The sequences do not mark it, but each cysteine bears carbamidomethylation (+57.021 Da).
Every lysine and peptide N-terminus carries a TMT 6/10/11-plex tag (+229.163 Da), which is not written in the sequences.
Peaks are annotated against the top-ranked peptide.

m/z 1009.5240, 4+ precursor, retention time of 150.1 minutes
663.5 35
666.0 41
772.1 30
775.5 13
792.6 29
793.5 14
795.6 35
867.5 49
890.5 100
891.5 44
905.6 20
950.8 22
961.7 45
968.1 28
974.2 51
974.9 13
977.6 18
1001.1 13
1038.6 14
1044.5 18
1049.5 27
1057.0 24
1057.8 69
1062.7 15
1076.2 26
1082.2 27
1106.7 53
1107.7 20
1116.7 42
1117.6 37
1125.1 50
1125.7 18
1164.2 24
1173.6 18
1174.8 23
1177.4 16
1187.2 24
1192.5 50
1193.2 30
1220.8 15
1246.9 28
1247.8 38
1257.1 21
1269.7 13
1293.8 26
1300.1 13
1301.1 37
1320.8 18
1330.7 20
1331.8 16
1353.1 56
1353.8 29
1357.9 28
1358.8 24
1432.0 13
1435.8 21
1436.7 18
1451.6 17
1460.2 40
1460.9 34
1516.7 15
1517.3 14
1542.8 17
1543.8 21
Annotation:
  663.5 y3
  792.6 y4
  905.6 y5
  1049.5 y7
  1330.7 y10
  666.0 y10²⁺
  1542.8 y12
  772.1 y12²⁺
  950.8 y13²⁺
  1192.5 y18²⁺
  1300.1 y20²⁺
  867.5 y20³⁺
  1357.9 y21²⁺
  1460.2 y23²⁺
  1516.7 y24²⁺
  775.5 b6
  890.5 b7
  1116.7 b9
  1173.6 b10
  1320.8 b11
  1435.8 b12
  961.7 b17²⁺
  1246.9 b20²⁺
  1353.1 b22²⁺
  1106.7 y8 or y16²⁺
  793.5 y4+i
  891.5 b7+i
  1117.6 b9+i
  1331.8 y10+i
  1436.7 b12+i
ID: TSSVGNDILGFDSEGNVVNKPDSHGGSLEWTK selected as M+1, 55%; else TSSVGNDILGFDSEGNVVN(deam)KPDSHGGSLEWTK, 15%; else TSSVGNDILGFDSEGN(deam)VVNKPDSHGGSLEWTK, 15%
Taxon: Homo sapiens; Measured neutral mass: 4034.067 Da (M+1 peak)

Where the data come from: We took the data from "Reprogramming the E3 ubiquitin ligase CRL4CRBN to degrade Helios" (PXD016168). Sample origin: Homo sapiens. Experimental condition: run type: fraction series; strain: Jurkat; material: cells; health: T-cell acute lymphoblastic leukemia cell line; time: 4 hours; tmt channels: vehicle (DMSO) x3, ALV1 1 µM, ALV2 1 µM; fraction: 10. Digested with trypsin. These are CID spectra acquired on Orbitrap Fusion Lumos. MS2 resolution: low (0.5 m/z tolerance).